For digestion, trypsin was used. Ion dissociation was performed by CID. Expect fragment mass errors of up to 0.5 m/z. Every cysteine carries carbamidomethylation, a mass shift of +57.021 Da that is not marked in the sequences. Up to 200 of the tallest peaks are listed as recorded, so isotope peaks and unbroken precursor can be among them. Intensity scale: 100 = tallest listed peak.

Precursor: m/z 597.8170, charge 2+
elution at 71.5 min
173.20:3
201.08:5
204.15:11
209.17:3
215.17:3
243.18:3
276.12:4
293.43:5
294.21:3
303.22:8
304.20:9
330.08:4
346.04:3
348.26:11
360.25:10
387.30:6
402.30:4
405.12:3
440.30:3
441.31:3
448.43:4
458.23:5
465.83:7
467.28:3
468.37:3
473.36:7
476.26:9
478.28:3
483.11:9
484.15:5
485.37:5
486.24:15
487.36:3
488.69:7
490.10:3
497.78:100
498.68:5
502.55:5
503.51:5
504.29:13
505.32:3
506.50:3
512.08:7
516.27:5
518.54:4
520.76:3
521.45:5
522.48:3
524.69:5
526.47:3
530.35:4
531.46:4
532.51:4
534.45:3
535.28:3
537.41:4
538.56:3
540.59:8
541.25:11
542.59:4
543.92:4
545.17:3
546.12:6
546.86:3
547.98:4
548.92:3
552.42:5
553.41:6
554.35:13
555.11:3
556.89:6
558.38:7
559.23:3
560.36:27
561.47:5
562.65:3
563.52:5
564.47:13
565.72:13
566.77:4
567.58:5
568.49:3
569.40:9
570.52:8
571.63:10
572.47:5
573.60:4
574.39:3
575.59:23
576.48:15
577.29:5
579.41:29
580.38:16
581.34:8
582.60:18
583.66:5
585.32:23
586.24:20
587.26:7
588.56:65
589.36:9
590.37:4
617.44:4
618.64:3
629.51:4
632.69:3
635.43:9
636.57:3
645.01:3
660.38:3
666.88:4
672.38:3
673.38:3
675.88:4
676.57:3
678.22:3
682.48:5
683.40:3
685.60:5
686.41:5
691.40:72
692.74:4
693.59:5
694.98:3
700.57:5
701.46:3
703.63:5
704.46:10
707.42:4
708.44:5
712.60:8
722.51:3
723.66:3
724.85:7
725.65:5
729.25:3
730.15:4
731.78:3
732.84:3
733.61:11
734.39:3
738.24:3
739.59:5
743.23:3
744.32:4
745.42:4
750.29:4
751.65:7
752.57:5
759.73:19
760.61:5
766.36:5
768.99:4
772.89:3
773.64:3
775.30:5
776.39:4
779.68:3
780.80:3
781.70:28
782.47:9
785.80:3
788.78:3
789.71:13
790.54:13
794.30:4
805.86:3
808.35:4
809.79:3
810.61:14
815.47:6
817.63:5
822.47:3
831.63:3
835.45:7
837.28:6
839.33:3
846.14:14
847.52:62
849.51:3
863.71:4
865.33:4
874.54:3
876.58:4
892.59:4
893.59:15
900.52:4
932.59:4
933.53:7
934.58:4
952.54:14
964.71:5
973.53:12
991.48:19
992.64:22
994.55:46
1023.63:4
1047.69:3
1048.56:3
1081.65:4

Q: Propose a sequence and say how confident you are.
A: SIM[+15.9949]GVMSLGVGK (high)

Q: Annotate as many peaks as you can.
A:
a(2) 173.20
y(2) 204.15
y(3) 303.22
b(3) 348.26
y(4) 360.25
y(5) 473.36
a(5) 476.26
b(5)-H2O 486.24
b(5)-H2O M+1 487.36
y(10)^2 497.78
b(5) 504.29
b(5) M+1 505.32
y(11)^2 554.35
y(6) 560.36
y(6) M+1 561.47
precursor-H2O^2 588.56
b(6) 635.43
b(6) M+1 636.57
y(7) 691.40
y(8) 790.54
b(8) 835.45
y(9) 847.52
b(10)-H2O 973.53
b(10) 991.48
y(10) 994.55
b(11) 1048.56

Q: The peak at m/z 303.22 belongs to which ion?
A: m/z 303.22: y(3), the last 3 residues (VGK), charge 1+.

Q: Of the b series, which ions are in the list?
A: b3, b5, b6, b8, b10 and b11.

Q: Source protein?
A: Phosphocarrier protein HPr (ptsH, P0A0E3), residues 46 to 57; the same sequence is also encoded elsewhere (other genes: 1).